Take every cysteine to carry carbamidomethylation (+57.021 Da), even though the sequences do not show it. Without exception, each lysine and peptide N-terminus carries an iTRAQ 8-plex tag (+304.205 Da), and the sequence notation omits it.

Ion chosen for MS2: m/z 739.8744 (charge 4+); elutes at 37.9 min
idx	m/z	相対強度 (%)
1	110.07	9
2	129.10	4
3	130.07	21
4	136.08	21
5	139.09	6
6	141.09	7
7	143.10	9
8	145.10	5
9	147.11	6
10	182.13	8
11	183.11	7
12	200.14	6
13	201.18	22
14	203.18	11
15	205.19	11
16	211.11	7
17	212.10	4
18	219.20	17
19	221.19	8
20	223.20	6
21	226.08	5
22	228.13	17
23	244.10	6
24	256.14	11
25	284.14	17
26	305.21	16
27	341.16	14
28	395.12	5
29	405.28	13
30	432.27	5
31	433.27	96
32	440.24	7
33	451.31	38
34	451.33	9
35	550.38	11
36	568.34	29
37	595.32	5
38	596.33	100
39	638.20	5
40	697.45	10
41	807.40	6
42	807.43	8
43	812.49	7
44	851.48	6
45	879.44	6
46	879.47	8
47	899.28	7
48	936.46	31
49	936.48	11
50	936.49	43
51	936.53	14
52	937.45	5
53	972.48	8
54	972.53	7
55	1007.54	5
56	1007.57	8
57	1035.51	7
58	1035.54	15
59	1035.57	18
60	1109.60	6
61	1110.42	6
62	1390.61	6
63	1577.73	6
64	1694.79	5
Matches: {"QYPWGVVQVENENHCDFVK": "very strong"}
Mods: only the fixed ones
Molecular formula: C119[13C]14H198N34[15N]2O38S
Calculated monoisotopic mass: 2955.4799 Da
Precursor mass error: -3.8 ppm
Cleavages seen: 11 of 18
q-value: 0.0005
Order taken from the database: P3-W4, V7-Q8, V9-H14
Peak assignments: {"imm H": 110.07, "imm Y": 136.08, "int. VQ-28": 200.14, "int. VQ": 228.13, "cleaved tag": 305.21, "int. PWG": 341.16, "a1": 405.28, "b1": 433.27, "y1": 451.31, "y2": 550.38, "a2": 568.34, "b2": 596.33, "y3": 697.45, "y4": 812.49, "b4": 879.47, "b5": 936.49, "y5": 972.53, "b6": 1035.54, "y10-18": 1577.73, "y11": 1694.79}

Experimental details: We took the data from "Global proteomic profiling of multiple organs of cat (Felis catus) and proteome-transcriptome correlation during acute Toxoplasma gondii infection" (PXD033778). Sample source (organism): Felis catus. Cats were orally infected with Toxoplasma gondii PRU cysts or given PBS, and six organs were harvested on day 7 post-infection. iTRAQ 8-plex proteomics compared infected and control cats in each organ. Digestion was done with trypsin. The experiment used TripleTOF 5600 as its mass spectrometer.